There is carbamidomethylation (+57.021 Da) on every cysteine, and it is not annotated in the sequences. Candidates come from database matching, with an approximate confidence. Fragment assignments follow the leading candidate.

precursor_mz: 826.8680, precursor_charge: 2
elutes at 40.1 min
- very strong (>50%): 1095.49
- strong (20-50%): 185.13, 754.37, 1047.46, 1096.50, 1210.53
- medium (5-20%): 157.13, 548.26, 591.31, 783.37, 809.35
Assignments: a2 at 157.13, b2 at 185.13, y9++ at 548.26, y5 at 591.31, y6 at 754.37, y9 at 1095.49, y10 at 1210.53
Potential peptides:
* LAEEDPDEYSNKDK	90%
PTMs: none
Theoretical neutral mass: 1651.7213 Da
Share of listed intensity explained: 73%
Bond coverage: 5 of 13
Measured neutral mass: 1651.721 Da
Residues whose order the peaks leave open: L1-A2, P6-E8, S10-K14

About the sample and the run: Cleavage enzyme: trypsin. The mass spectrometer used for acquisition was Q Exactive.